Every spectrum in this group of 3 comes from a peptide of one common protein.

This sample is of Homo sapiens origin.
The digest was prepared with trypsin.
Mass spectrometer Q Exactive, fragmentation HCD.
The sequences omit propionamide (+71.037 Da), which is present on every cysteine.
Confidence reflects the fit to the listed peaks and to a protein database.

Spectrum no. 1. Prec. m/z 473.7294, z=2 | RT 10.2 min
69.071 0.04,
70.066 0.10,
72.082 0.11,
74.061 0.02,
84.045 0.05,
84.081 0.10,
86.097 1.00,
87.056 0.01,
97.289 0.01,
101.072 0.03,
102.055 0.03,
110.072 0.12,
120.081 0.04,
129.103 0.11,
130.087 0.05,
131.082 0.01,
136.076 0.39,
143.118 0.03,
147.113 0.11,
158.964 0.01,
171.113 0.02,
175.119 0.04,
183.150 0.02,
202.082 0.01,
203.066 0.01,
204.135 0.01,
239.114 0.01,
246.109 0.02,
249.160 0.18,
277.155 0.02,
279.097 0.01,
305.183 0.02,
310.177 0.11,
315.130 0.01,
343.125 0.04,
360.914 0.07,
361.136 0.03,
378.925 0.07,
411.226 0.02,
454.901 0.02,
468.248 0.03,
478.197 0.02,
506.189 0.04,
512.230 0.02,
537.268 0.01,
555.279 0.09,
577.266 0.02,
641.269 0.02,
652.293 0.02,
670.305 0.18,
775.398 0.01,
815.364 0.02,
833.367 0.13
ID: IYDSGTYK
Certainty: 99%
Interpreted peaks:
69.071 0.04 [?],
70.066 0.10 [?],
72.082 0.11 [?],
74.061 0.02 [imm T],
84.045 0.05 [?],
84.081 0.10 [imm K-NH3],
86.097 1.00 [imm L/I],
87.056 0.01 [?],
97.289 0.01 [?],
101.072 0.03 [?],
102.055 0.03 [?],
110.072 0.12 [?],
120.081 0.04 [?],
129.103 0.11 [y1-H2O],
130.087 0.05 [y1-NH3],
131.082 0.01 [?],
136.076 0.39 [imm Y],
143.118 0.03 [?],
147.113 0.11 [y1],
158.964 0.01 [?],
171.113 0.02 [?],
175.119 0.04 [?],
183.150 0.02 [?],
202.082 0.01 [?],
203.066 0.01 [DS internal],
204.135 0.01 [?],
239.114 0.01 [?],
246.109 0.02 [SGT internal],
249.160 0.18 [a2],
277.155 0.02 [b2],
279.097 0.01 [YD internal],
305.183 0.02 [?],
310.177 0.11 [y2],
315.130 0.01 [?],
343.125 0.04 [?],
360.914 0.07 [?],
361.136 0.03 [DSGT internal],
378.925 0.07 [?],
411.226 0.02 [y3],
454.901 0.02 [?],
468.248 0.03 [y4],
478.197 0.02 [?],
506.189 0.04 [?],
512.230 0.02 [?],
537.268 0.01 [y5-H2O],
555.279 0.09 [y5],
577.266 0.02 [?],
641.269 0.02 [?],
652.293 0.02 [y6-H2O],
670.305 0.18 [y6],
775.398 0.01 [?],
815.364 0.02 [y7-H2O],
833.367 0.13 [y7]

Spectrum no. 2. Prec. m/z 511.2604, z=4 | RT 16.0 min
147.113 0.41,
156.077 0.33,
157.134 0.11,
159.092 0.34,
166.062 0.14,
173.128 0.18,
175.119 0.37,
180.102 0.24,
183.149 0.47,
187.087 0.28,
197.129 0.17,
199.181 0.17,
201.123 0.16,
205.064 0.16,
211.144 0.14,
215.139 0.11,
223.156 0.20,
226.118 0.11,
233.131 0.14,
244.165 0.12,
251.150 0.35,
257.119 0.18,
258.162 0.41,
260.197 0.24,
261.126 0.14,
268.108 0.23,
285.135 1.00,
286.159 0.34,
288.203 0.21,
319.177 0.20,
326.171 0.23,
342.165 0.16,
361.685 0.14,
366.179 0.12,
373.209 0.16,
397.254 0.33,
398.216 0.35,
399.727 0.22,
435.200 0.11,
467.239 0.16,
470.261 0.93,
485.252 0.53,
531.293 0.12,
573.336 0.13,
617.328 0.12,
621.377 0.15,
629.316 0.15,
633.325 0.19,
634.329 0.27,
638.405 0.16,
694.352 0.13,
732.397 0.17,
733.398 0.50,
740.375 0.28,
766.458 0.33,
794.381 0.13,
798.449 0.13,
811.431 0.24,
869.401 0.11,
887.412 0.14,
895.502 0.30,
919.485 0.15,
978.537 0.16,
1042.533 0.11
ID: FHISPTGM[+15.9949]IM[+15.9949]EGAQLHIK
Certainty: 99%
Interpreted peaks:
147.113 0.41 [y1],
156.077 0.33 [?],
157.134 0.11 [?],
159.092 0.34 [?],
166.062 0.14 [?],
173.128 0.18 [?],
175.119 0.37 [?],
180.102 0.24 [?],
183.149 0.47 [?],
187.087 0.28 [?],
197.129 0.17 [?],
199.181 0.17 [?],
201.123 0.16 [?],
205.064 0.16 [?],
211.144 0.14 [?],
215.139 0.11 [?],
223.156 0.20 [?],
226.118 0.11 [?],
233.131 0.14 [?],
244.165 0.12 [?],
251.150 0.35 [?],
257.119 0.18 [?],
258.162 0.41 [?],
260.197 0.24 [y2],
261.126 0.14 [?],
268.108 0.23 [?],
285.135 1.00 [b2],
286.159 0.34 [?],
288.203 0.21 [?],
319.177 0.20 [?],
326.171 0.23 [?],
342.165 0.16 [?],
361.685 0.14 [b7-H2O++],
366.179 0.12 [?],
373.209 0.16 [?],
397.254 0.33 [y3],
398.216 0.35 [b3],
399.727 0.22 [?],
435.200 0.11 [b8-H2O++],
467.239 0.16 [b4-H2O],
470.261 0.93 [?],
485.252 0.53 [b4],
531.293 0.12 [?],
573.336 0.13 [?],
617.328 0.12 [?],
621.377 0.15 [y5-NH3],
629.316 0.15 [?],
633.325 0.19 [?],
634.329 0.27 [?],
638.405 0.16 [y5],
694.352 0.13 [?],
732.397 0.17 [?],
733.398 0.50 [?],
740.375 0.28 [b7],
766.458 0.33 [y7],
794.381 0.13 [?],
798.449 0.13 [?],
811.431 0.24 [?],
869.401 0.11 [b8-H2O],
887.412 0.14 [b8],
895.502 0.30 [y8],
919.485 0.15 [?],
978.537 0.16 [y9-CH4SO],
1042.533 0.11 [y9]

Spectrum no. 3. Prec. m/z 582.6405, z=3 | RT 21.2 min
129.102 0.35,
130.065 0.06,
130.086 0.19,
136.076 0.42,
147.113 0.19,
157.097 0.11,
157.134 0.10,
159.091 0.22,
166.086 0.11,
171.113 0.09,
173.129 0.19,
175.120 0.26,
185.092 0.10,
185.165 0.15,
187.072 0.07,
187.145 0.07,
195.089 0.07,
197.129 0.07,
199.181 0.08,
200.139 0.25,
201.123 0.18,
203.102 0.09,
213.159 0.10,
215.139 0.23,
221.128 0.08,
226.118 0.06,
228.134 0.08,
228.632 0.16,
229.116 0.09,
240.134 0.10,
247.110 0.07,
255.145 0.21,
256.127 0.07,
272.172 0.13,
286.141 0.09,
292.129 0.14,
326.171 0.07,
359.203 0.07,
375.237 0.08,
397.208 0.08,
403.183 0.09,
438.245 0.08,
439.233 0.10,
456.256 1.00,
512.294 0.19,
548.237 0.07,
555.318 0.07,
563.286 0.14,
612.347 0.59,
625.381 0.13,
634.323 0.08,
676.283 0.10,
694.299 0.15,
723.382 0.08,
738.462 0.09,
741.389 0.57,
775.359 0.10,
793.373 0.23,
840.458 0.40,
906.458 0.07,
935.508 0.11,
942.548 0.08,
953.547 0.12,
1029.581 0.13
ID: TTAEYQVLVEGVPSPR
Certainty: 99%
Interpreted peaks:
129.102 0.35 [GV-CO internal],
130.065 0.06 [?],
130.086 0.19 [?],
136.076 0.42 [imm Y],
147.113 0.19 [?],
157.097 0.11 [GV internal],
157.134 0.10 [?],
159.091 0.22 [?],
166.086 0.11 [?],
171.113 0.09 [?],
173.129 0.19 [?],
175.120 0.26 [y1],
185.092 0.10 [b2-H2O],
185.165 0.15 [VL-CO internal],
187.072 0.07 [EG internal],
187.145 0.07 [?],
195.089 0.07 [?],
197.129 0.07 [VP internal],
199.181 0.08 [?],
200.139 0.25 [QV-CO internal],
201.123 0.18 [VE-CO internal],
203.102 0.09 [b2],
213.159 0.10 [VL internal],
215.139 0.23 [?],
221.128 0.08 [?],
226.118 0.06 [?],
228.134 0.08 [QV internal],
228.632 0.16 [y4++],
229.116 0.09 [VE internal],
240.134 0.10 [?],
247.110 0.07 [?],
255.145 0.21 [y2-NH3],
256.127 0.07 [b3-H2O],
272.172 0.13 [y2],
286.141 0.09 [VEG internal],
292.129 0.14 [YQ internal],
326.171 0.07 [?],
359.203 0.07 [y3],
375.237 0.08 [?],
397.208 0.08 [?],
403.183 0.09 [b4],
438.245 0.08 [y4-H2O],
439.233 0.10 [y4-NH3],
456.256 1.00 [y4],
512.294 0.19 [?],
548.237 0.07 [b5-H2O],
555.318 0.07 [y5],
563.286 0.14 [?],
612.347 0.59 [y6],
625.381 0.13 [?],
634.323 0.08 [?],
676.283 0.10 [?],
694.299 0.15 [b6],
723.382 0.08 [y7-H2O],
738.462 0.09 [?],
741.389 0.57 [y7],
775.359 0.10 [b7-H2O],
793.373 0.23 [b7],
840.458 0.40 [y8],
906.458 0.07 [b8],
935.508 0.11 [?],
942.548 0.08 [?],
953.547 0.12 [y9],
1029.581 0.13 [?]

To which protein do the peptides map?
Platelet endothelial cell adhesion molecule (PECAM1, P16284).

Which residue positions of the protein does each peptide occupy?
IYDSGTYK (101-108), TTAEYQVLVEGVPSPR (119-134), FHISPTGMIMEGAQLHIK (238-255).

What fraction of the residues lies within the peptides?
Of the 738 residues in the protein, the peptides cover 42, or 6%.